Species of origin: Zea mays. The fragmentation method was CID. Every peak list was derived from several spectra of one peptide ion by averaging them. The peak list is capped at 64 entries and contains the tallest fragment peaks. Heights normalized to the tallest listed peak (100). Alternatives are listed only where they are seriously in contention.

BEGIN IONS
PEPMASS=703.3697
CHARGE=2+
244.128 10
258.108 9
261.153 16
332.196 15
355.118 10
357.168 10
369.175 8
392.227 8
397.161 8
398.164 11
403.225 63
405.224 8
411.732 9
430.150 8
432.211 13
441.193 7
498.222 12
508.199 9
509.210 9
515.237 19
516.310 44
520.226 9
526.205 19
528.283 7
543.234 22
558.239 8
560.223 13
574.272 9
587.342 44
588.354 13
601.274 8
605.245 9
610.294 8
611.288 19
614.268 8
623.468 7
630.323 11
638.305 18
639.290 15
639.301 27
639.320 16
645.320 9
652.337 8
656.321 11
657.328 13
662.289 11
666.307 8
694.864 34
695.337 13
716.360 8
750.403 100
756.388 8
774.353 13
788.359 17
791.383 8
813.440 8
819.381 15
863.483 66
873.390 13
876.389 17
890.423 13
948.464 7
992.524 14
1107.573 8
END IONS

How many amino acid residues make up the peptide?
It contains 13 residues.

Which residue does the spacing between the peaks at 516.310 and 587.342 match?
The match is alanine (A): gap 71.032, residue mass 71.037.

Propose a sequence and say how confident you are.
LGENELYAIAANK - confident

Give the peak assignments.
mz,ion
244.128,y(2)-NH3
261.153,y(2)
332.196,y(3)
357.168,int. NEL
397.161,b(4)-NH3
403.225,y(4)
430.150,int. GENE
515.237,a(5)
516.310,y(5)
526.205,b(5)-NH3
543.234,b(5)
587.342,y(6)
588.354,y(6) iso1
638.305,b(6)-H2O
639.301,b(6)-NH3
656.321,b(6)
694.864,precursor-NH3^2+
750.403,y(7)
791.383,a(7)
819.381,b(7)
863.483,y(8)
873.390,b(8)-NH3
890.423,b(8)
992.524,y(9)

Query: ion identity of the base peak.
What appears at m/z 750.403 is y(7), namely the last 7 residues (YAIAANK), charge 1+.

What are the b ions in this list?
b5, b6, b7 and b8.